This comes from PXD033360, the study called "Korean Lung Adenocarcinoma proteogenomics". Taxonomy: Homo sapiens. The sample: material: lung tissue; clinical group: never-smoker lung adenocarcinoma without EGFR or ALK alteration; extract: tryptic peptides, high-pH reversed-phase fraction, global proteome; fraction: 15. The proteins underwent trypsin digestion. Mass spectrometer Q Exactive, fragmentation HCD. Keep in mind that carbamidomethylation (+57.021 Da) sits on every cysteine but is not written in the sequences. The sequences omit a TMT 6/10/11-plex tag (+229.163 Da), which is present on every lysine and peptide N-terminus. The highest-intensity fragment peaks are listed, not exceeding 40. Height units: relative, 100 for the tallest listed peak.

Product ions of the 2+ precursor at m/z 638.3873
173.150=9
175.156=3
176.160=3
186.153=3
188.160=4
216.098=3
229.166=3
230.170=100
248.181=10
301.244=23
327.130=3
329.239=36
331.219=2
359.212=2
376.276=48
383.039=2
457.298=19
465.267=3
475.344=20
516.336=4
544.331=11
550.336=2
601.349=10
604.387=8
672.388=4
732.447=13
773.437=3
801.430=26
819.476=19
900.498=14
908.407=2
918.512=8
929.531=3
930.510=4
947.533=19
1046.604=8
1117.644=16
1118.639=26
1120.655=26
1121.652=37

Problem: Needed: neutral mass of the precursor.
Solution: That works out to 1274.760 Da: (m/z − 1.00728) × 2.

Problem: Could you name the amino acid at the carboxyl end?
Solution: K (lysine).

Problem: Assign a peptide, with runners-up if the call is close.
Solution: VQSGAEVK, 0.99

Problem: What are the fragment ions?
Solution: 216.098 -> int QS; 230.170 -> tag ion; 301.244 -> a1+; 329.239 -> b1+; 376.276 -> y1+; 457.298 -> b2+; 465.267 -> y7-H2O++; 475.344 -> y2+; 516.336 -> a3+; 544.331 -> b3+; 601.349 -> b4+; 604.387 -> y3+; 672.388 -> b5+; 732.447 -> y5+; 773.437 -> a6+; 801.430 -> b6+; 819.476 -> y6+; 900.498 -> b7+; 929.531 -> y7-H2O+; 930.510 -> y7-NH3+; 947.533 -> y7+

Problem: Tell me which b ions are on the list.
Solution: b1, b2, b3, b4, b5, b6 and b7.

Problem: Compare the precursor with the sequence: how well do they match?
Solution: Taking 638.3873 as the calculated m/z, the error equals 0.0 ppm.

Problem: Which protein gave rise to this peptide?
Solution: Immunoglobulin heavy variable 5-10-1 (IGHV5-10-1, A0A0J9YXX1), residues 24 to 31 (not unique: other genes encoding it, 11).

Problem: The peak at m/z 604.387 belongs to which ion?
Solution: mz=604.387; ion=y3+; description=the last 3 residues (EVK), charge 1+